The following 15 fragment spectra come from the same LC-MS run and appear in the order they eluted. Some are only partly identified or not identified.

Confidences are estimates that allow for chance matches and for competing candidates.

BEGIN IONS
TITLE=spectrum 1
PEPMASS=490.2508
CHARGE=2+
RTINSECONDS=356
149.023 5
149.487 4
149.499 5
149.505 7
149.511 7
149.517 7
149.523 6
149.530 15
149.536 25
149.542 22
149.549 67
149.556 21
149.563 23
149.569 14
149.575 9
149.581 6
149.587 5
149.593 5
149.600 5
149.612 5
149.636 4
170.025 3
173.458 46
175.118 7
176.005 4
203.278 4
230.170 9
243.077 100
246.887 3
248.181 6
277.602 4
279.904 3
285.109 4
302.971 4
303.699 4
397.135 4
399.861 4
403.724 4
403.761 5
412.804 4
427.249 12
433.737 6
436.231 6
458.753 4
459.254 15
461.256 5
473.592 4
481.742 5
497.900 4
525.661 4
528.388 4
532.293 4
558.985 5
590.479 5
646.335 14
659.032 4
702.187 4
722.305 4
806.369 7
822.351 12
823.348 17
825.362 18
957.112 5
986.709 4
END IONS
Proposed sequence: not identified

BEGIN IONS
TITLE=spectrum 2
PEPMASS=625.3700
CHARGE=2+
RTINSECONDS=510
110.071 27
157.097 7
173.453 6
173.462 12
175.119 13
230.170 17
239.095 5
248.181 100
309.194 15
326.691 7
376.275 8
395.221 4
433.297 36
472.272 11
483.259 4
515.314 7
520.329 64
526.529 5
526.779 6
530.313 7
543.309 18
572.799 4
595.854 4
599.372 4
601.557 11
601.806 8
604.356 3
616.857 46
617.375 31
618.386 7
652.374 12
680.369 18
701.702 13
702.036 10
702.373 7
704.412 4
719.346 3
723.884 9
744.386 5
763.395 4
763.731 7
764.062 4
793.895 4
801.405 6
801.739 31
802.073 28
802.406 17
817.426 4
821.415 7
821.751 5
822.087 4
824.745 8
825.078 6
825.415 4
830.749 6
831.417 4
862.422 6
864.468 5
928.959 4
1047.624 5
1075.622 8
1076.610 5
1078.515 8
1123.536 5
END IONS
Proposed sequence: (tmt)-REHPNLVR
P(correct): 40%
Could also be: other (prob. 60%)
Assigned peaks: precursor-NH3^2 616.86, Imm-H 110.07, tag ion 230.17, y1 175.12, b3 652.37, b7 1075.62, b2 515.31, a7 1047.62, y7 864.47

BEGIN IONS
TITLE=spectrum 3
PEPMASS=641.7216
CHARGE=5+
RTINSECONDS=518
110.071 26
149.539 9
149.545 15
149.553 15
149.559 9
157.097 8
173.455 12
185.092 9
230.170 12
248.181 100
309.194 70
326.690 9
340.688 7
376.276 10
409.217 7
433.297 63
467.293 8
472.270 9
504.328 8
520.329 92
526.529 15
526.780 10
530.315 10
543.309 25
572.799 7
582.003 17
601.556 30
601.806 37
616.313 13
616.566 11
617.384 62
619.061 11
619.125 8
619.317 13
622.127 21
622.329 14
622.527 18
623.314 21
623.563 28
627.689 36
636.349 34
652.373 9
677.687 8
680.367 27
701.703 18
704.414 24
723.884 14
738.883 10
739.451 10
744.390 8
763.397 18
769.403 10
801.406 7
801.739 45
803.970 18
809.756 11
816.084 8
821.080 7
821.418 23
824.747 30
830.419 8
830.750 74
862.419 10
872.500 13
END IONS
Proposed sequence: not identified

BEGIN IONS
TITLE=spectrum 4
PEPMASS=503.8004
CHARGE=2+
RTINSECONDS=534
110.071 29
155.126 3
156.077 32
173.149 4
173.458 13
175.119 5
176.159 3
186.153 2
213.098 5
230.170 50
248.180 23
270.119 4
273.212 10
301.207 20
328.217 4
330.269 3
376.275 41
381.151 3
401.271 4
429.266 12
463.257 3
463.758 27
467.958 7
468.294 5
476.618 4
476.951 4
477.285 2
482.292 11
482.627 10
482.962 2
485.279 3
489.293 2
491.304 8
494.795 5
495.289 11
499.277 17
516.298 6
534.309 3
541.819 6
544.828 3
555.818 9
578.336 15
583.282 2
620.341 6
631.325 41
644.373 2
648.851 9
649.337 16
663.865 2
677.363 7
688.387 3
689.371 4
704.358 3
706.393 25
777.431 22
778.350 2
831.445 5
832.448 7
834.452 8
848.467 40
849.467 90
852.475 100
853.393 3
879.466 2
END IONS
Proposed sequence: none found

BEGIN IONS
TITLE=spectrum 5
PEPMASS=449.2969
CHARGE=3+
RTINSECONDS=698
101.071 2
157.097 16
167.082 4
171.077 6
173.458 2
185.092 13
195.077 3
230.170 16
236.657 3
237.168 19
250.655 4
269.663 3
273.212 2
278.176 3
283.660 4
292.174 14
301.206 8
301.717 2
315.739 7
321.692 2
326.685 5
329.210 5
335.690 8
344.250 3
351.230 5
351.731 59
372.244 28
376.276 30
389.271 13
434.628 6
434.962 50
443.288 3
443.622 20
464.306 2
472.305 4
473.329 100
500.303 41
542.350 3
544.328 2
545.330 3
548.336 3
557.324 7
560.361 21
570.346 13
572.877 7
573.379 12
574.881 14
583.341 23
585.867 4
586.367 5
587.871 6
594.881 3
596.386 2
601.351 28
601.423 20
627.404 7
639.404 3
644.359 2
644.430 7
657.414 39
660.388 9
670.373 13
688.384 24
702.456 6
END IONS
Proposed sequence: unidentified

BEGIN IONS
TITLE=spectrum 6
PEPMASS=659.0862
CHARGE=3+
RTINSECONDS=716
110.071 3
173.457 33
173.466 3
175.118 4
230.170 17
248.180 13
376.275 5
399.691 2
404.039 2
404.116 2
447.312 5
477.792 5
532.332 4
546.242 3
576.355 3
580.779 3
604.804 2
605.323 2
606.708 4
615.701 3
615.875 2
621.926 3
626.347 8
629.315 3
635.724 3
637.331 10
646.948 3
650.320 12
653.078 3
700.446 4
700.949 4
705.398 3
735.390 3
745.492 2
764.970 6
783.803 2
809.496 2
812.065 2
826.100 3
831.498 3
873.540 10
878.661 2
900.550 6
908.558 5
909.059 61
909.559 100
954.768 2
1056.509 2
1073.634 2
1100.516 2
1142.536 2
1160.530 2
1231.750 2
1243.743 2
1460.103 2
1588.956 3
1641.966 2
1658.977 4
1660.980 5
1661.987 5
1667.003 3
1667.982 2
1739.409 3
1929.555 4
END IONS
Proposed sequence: (tmt)-AK(tmt)SPAK(tmt)EEAK(tmt)
P(correct): 70%
Could also be: other (prob. 30%)
Assigned peaks: tag ion 230.17, b8^2 764.97, y1 376.28, y2 447.31, b7^2 13C 700.95, b7^2 700.45, precursor-H2O^3 653.08, y4 705.40, y3 576.36, y7^2 615.88, b3 745.49

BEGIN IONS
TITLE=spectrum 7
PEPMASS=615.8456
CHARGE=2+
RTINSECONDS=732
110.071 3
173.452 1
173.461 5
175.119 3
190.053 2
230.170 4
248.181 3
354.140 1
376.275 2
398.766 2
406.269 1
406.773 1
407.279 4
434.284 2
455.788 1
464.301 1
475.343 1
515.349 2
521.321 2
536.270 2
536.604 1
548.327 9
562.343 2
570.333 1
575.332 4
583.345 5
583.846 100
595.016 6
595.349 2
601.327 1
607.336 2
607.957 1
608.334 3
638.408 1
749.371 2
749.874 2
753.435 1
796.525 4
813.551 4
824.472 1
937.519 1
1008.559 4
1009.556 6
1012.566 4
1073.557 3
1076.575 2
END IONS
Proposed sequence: no peptide assigned

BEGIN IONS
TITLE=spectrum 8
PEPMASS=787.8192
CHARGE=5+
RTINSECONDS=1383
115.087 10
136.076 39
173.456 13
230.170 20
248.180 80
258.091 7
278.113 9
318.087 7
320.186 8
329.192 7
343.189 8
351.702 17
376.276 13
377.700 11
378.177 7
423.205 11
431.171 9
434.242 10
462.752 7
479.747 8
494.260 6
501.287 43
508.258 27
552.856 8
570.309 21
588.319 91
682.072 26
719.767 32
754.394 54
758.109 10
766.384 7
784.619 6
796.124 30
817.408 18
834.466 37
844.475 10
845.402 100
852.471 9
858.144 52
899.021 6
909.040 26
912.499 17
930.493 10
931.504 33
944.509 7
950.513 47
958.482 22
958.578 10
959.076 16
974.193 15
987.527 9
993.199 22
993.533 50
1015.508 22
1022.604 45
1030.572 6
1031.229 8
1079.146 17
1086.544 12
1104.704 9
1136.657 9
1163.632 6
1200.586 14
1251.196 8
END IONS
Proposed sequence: no peptide assigned

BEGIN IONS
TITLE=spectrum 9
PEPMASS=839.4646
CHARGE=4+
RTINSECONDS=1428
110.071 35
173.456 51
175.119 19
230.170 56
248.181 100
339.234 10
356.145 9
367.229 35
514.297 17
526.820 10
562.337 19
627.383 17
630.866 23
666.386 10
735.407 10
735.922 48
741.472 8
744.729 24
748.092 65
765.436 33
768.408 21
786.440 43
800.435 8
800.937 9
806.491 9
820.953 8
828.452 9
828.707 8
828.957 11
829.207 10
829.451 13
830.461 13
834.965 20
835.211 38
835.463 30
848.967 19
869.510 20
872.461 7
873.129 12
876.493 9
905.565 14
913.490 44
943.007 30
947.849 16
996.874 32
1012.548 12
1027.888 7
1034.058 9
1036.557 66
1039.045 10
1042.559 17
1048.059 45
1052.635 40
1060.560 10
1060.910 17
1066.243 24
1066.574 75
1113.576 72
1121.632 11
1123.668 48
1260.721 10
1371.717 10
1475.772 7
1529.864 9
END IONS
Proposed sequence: no confident match

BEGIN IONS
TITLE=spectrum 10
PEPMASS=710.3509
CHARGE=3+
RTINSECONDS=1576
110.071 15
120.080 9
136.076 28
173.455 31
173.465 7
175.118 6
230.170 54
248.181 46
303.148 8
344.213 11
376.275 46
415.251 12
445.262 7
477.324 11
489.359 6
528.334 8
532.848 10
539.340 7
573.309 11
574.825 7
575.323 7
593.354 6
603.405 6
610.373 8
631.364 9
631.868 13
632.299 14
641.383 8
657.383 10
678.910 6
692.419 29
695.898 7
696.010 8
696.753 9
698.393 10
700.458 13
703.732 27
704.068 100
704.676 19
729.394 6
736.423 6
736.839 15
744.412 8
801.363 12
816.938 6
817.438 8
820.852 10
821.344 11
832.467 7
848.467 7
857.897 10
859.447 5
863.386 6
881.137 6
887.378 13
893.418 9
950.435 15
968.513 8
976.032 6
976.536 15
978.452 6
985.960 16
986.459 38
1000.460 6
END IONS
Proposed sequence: no peptide assigned

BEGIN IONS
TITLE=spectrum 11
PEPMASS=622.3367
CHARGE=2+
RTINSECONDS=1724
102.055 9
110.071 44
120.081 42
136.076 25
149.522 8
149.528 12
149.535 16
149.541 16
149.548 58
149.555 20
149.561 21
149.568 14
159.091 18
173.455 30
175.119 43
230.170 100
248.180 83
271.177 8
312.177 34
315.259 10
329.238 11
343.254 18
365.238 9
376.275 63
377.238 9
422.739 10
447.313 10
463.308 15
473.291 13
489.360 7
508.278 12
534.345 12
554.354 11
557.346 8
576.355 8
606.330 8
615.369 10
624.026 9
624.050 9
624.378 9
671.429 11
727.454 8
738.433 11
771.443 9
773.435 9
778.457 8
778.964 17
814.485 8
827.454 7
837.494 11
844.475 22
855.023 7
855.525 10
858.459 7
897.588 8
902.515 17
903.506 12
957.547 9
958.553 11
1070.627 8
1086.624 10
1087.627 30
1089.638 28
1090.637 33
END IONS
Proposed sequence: no peptide assigned

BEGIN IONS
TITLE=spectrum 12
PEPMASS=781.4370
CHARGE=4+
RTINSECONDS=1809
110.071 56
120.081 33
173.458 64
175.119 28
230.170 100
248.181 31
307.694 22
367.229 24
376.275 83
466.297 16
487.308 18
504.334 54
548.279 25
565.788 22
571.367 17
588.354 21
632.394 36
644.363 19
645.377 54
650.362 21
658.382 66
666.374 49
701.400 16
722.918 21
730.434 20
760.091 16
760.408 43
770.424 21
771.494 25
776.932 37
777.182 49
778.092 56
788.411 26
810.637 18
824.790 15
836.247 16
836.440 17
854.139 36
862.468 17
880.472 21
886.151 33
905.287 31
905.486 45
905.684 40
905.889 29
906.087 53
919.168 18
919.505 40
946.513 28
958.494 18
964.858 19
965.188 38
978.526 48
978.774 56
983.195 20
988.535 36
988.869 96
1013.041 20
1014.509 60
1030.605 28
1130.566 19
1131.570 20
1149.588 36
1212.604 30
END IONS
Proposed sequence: unknown

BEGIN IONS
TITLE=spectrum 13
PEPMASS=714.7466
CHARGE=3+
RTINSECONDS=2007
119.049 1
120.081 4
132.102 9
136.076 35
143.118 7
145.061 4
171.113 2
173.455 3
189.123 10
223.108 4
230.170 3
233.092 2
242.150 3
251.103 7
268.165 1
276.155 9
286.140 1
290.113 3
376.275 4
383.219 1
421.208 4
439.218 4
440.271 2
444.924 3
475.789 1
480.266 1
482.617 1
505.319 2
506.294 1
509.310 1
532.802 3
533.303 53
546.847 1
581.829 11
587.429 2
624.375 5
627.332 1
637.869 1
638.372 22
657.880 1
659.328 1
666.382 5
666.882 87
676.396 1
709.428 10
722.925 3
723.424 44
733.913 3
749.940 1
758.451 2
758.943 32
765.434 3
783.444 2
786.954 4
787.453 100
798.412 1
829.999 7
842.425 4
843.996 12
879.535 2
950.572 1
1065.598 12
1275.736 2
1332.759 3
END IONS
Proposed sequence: no confident match

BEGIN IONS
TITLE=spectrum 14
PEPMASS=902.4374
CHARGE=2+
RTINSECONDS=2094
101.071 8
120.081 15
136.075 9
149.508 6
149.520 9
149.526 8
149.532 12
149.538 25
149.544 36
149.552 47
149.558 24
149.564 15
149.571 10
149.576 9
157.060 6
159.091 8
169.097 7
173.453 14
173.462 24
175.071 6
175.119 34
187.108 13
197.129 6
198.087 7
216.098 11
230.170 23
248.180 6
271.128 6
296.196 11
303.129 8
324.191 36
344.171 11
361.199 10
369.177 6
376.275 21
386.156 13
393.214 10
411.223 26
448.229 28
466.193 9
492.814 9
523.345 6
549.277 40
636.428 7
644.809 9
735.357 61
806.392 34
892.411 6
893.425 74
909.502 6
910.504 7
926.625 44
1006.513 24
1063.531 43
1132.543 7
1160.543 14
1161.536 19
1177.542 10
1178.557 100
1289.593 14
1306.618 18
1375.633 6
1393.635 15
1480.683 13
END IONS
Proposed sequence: unassigned

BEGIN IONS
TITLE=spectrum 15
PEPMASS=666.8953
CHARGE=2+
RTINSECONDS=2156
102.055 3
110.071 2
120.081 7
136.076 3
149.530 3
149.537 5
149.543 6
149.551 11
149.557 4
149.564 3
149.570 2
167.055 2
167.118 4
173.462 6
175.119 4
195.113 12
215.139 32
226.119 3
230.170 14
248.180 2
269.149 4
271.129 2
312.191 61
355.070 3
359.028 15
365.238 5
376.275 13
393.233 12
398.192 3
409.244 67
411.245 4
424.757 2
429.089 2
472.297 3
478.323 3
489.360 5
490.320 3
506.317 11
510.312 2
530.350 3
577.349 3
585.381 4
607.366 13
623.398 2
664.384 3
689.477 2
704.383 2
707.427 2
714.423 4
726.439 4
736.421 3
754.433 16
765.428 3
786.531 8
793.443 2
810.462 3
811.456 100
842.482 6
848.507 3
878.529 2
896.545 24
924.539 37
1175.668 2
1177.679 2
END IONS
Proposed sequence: (tmt)-YLTFGIPPPV
P(correct): 95%
Could also be: none close
Matched intensity: 71%
Taxon: Homo sapiens
Order not fixed by the main ion series: P9-V10
Assigned peaks: b5 811.46, y4 409.24, y3 312.19, b6 924.54, y2 215.14, a6 896.55, b4 754.43, tag ion 230.17, b3 607.37, int PP 195.11, b1 393.23, b2 506.32, Imm-F 120.08, a1 365.24, int PP-CO 167.12, a4 726.44, Imm-Y 136.08, a2 478.32, b4-H2O 736.42, b5-H2O 793.44

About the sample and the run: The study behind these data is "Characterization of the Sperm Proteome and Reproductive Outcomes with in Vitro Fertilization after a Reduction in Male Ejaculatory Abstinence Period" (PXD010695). In terms of species, the sample is from Homo sapiens. Conditions of this sample: material: sperm from semen; clinical group: normal. Proteins were cut into peptides with trypsin. The mass spectrometer used was Orbitrap Fusion, with HCD as the fragmentation method.